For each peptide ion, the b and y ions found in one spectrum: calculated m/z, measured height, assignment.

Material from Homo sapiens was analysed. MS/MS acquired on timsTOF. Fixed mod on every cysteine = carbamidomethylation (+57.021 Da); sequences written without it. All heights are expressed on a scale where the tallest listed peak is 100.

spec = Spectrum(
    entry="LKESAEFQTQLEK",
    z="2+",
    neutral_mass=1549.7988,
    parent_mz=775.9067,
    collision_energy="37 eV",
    mz=[276.16,371.23,389.24,458.26,517.30,529.30,618.35,658.34,746.40,805.41,893.47,933.47,1022.52,1034.52,1093.55,1162.57,1180.58,1275.66,1309.63],
    ab=[82,68,77,59,97,82,70,100,55,51,52,55,40,91,45,39,51,51,47],
    label=["y2","b3","y3","b4","y4","b5","y5","b6","y6","b7","y7","b8","y8","b9","y9","b10","y10","b11","y11"]
)

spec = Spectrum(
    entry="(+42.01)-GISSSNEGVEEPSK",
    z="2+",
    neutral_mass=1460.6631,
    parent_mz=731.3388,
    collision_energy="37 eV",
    mz=[213.12,460.24,588.26,688.35,1002.44,1131.48],
    ab=[17,100,21,23,47,6],
    label=["b2","y4","b6","y6","b10","b11"]
)

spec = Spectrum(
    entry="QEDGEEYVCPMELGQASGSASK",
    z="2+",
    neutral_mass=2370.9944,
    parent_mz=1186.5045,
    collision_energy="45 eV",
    mz=[430.16,536.27,559.20,735.36,792.38,851.31,950.37,1110.40,1422.64],
    ab=[39,55,100,24,52,51,50,27,24],
    label=["b4","y6","b5","y8","y9","b7","b8","b9","y14"]
)

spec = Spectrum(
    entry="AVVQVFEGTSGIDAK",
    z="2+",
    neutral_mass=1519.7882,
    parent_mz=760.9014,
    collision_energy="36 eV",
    mz=[218.15,270.18,333.18,398.24,446.26,497.31,503.28,590.31,644.38,691.36,748.38,773.42,830.44,877.43,931.49,1018.52,1024.49,1123.56,1188.63,1251.62,1303.65,1350.69,1374.69],
    ab=[20,47,47,65,13,58,22,45,9,29,100,11,14,27,9,25,80,57,17,20,10,9,6],
    label=["y2","b3","y3","b4","y4","b5","y5","y6","b6","y7","y8","b7","b8","y9","b9","b10","y10","y11","b12","y12","b13","y13","b14"]
)

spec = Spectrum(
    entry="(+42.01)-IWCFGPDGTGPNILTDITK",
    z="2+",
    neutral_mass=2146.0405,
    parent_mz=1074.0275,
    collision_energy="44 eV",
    mz=[248.16,342.18,476.27,502.21,577.32,649.28,690.40,706.30,803.49,975.40,1014.58,1071.60,1076.45,1133.47,1172.65,1229.67,1441.75,1498.77],
    ab=[54,65,42,100,43,93,97,56,69,92,73,65,70,80,31,59,55,33],
    label=["y2","b2","y4","b3","y5","b4","y6","b5","y7","b8","y9","y10","b9","b10","y11","y12","y14","y15"]
)

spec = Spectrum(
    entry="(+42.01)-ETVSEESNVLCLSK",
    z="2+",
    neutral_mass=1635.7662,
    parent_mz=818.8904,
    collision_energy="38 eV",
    mz=[234.14,273.11,347.23,372.18,459.21,507.26,588.25,620.34,717.29,719.41,804.33,833.45,918.37,920.49,1017.44,1049.53,1130.52,1178.57,1265.60,1290.55,1364.67,1403.64],
    ab=[56,76,53,60,100,56,19,42,32,20,41,32,14,18,32,62,24,30,23,20,20,16],
    label=["y2","b2","y3","b3","b4","y4","b5","y5","b6","y6","b7","y7","b8","y8","b9","y9","b10","y10","y11","b11","y12","b12"]
)